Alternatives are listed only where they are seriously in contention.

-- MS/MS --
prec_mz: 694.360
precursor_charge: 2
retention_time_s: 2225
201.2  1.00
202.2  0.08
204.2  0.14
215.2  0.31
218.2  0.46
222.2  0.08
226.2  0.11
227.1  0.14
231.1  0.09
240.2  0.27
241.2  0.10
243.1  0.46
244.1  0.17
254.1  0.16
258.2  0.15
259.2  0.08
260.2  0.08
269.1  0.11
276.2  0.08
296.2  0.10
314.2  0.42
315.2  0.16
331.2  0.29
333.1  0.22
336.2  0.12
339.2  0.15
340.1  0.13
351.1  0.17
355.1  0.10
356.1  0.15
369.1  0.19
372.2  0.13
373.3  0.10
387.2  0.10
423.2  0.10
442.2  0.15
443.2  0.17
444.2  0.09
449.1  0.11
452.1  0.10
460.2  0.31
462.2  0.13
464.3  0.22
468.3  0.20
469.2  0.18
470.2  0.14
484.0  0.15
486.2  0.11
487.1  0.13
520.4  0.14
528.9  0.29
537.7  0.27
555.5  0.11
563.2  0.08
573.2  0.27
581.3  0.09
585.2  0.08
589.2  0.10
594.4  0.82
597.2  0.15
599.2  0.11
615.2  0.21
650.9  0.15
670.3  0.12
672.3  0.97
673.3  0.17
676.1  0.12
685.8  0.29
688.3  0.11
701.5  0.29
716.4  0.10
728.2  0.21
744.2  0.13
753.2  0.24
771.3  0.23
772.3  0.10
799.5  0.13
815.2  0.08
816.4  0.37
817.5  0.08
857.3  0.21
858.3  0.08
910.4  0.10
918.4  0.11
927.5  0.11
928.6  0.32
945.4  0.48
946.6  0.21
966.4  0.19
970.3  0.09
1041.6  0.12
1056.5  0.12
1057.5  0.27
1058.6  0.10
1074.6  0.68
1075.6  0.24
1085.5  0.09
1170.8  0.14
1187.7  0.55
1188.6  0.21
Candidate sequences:
  (-17.03)-QKETFVPLEEGK (confidence 99%)
Modifications: cyclisation to pyroglutamate on the N-terminus
Molecular formula: C63H98N14O21
Matched intensity: 18%
Bond coverage: 8 of 11
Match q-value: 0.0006
Species: Bacillus subtilis
Measured neutral mass: 1386.705 Da
Order not shown by the fragments: Q1-K2, P7-L8, G11-K12
Interpreted peaks: 204.2 (y2), 333.1 (y3), 462.2 (y4), 672.3 (y6), 771.3 (y7), 918.4 (y8), 460.2 (y8^2), 240.2 (b2), 369.1 (b3), 716.4 (b6), 222.2 (b2-H2O), 351.1 (b3-H2O), 452.1 (b4-H2O), 599.2 (b5-H2O), 442.2 (a4), 589.2 (a5), 673.3 (y6+i), 772.3 (y7+i)

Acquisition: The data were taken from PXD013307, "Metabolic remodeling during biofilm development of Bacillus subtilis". Sample: Bacillus subtilis subsp. subtilis NCIB 3610 = ATCC 6051 = DSM 10. Sample conditions: strain: NCIB 3610; material: pellicle biofilm cells; time: 32 h. Digestion of the proteins employed trypsin. Fragmentation | HCD. Low-resolution MS/MS; allow 0.5 m/z on fragment masses.